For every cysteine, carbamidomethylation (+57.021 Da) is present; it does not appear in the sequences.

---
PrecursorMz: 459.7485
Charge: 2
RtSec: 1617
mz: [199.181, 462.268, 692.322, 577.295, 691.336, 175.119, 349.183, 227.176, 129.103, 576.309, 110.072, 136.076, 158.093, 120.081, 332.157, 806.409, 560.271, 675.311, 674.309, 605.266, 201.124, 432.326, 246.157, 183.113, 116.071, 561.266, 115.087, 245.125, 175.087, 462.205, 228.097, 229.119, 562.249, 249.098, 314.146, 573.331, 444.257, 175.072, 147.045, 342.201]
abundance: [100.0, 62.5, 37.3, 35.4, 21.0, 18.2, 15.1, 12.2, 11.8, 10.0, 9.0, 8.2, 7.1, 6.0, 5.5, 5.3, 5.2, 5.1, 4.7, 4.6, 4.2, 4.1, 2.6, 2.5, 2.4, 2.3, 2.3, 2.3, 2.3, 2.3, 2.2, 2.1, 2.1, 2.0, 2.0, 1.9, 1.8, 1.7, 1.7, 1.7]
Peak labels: 175.119: y1+ +R | 349.183: y3+ +SS | 462.268: y4+ +I | 577.295: y5+ +N(deam) | 692.322: y6+ +D | 227.176: b2+ +LI | 342.201: b3+ +D | 158.093: y1-NH3+ | 245.125: y2-NH3+ | 332.157: y3-NH3+ | 444.257: y4-H2O+ | 560.271: y5-NH3+ | 674.309: y6-H2O+ | 199.181: a2+ | 175.072: internal SS | 183.113: internal IS-H2O | 201.124: internal IS | 229.119: internal ID
Matches:
1. LIDN(deam)ISSR (99%)
Modified residues: deamidation on N4
Molecular formula: C38H67N11O15
Precursor error: +0.7 ppm
Protein: Small ribosomal subunit protein mS27 (MRPS27, Q92552)
Species: Homo sapiens

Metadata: Organism(s): Homo sapiens. The proteins had been digested by trypsin. How were the ions fragmented? By HCD.